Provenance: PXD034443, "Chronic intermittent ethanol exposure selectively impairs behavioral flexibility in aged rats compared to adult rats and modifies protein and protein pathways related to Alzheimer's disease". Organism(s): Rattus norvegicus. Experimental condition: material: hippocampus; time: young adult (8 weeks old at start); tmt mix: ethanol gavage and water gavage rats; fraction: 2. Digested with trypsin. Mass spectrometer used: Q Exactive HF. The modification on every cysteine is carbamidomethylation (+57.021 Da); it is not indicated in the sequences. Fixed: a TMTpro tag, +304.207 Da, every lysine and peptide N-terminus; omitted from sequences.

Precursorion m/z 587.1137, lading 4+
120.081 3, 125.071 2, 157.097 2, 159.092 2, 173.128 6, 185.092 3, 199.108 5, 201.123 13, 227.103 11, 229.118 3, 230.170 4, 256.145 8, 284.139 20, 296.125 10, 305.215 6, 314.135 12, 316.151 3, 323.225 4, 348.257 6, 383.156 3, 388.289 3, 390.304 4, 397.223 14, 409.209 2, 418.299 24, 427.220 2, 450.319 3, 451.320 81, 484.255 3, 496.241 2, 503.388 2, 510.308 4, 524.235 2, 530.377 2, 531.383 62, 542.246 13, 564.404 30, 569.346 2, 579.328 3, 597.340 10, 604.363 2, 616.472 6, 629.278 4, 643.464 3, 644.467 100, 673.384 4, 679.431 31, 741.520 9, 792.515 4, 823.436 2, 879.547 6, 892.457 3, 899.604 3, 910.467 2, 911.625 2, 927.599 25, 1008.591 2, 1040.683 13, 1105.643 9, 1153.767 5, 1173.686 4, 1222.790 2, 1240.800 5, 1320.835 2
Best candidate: ILIPWLLSPESLDIK (very strong, 99%)
Molecular formula: C100[13C]14H187N19[15N]4O28 | Precursor error: -0.4 ppm | Bonds covered: 14 of 14 | Protein: Atlastin-1 (Atl1, Q6PST4) | Position in protein: 299-313 | Residues the ladder does not order: none
Fragment annotation: [(157.097, "internal-SP-CO"), (159.092, "immonium W"), (173.128, "internal-LS-CO"), (185.092, "internal-SP"), (199.108, "internal-PE-CO"), (201.123, "internal-LS"), (227.103, "internal-PE"), (229.118, "internal-LD"), (256.145, "internal-PW-CO"), (284.139, "internal-PW"), (296.125, "internal-SPE-H2O"), (305.215, "intact tag"), (314.135, "internal-SPE"), (316.151, "internal-SLD"), (390.304, "a1"), (397.223, "internal-IPW"), (418.299, "b1"), (427.220, "internal-LSPE"), (451.320, "y1"), (503.388, "a2"), (510.308, "internal-LIPW"), (531.383, "b2"), (542.246, "internal-PESLD"), (564.404, "y2"), (597.340, "internal-PWLLS"), (616.472, "a3"), (644.467, "b3"), (679.431, "y3"), (741.520, "b4"), (792.515, "y4"), (879.547, "y5"), (899.604, "a5"), (927.599, "b5"), (1008.591, "y6"), (1040.683, "b6"), (1105.643, "y7"), (1153.767, "b7"), (1222.790, "b8-H2O"), (1240.800, "b8")]